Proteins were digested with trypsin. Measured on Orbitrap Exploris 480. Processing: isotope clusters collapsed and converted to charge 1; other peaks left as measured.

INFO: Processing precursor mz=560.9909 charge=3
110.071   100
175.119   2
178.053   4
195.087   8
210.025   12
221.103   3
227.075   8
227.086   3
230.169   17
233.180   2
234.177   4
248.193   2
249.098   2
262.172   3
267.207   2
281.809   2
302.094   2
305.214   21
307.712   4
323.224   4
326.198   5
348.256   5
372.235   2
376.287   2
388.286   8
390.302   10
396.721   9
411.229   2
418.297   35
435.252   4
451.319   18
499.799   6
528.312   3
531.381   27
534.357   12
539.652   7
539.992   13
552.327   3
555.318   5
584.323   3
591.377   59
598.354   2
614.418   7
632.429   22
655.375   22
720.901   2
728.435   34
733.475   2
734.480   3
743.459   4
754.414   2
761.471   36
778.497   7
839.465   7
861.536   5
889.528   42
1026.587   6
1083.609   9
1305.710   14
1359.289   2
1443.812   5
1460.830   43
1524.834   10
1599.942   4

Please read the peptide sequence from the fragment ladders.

The precursor ion at m/z 560.9909 carries charge 3+, so its neutral mass is 1679.951 Da.

The y ions, taken from the C-terminus, build up from water plus a proton (19.018):
y1 451.319: +432.301 = K(+304.21)
y2 598.354: +147.035 = M(+15.99)
y3 655.375: +57.021 = G
What is left from the last y ion to MH+: 1025.58 = a gap that this step does not resolve

b series, N-terminal residue first, counted from a proton (1.007):
b1 418.297: +417.290 = L/I with the terminal +304.21
b2 531.381: +113.084 = L/I
b3 632.429: +101.048 = T
b4 761.471: +129.042 = E
b5 889.528: +128.057 = Q
b6 1026.587: +137.059 = H
b7 1083.609: +57.022 = G
Last b ion to whole peptide (MH+, less water): 579.34 = possibly K(+304.21) + M(+15.99)

The matching peptide is (tmtpro)-ILTEQHGM(ox)K(tmtpro); 1679.953 Da is its calculated mass. The ladders do not distinguish L from I.

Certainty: near certain
Matched peaks:
- immonium H, 110.07
- HG internal, 195.09
- intact tag, 305.21
- a1, 390.30
- y4^2+, 396.72
- b1, 418.30
- y1, 451.32
- b2, 531.38
- y2-64, 534.36
- prec-17^3+, 555.32
- y3-64, 591.38
- y2, 598.35
- b3-18, 614.42
- b3, 632.43
- y3, 655.38
- y4-64, 728.44
- a4, 733.48
- b4-18, 743.46
- b4, 761.47
- a5, 861.54
- b5, 889.53
- b6, 1026.59
- b7, 1083.61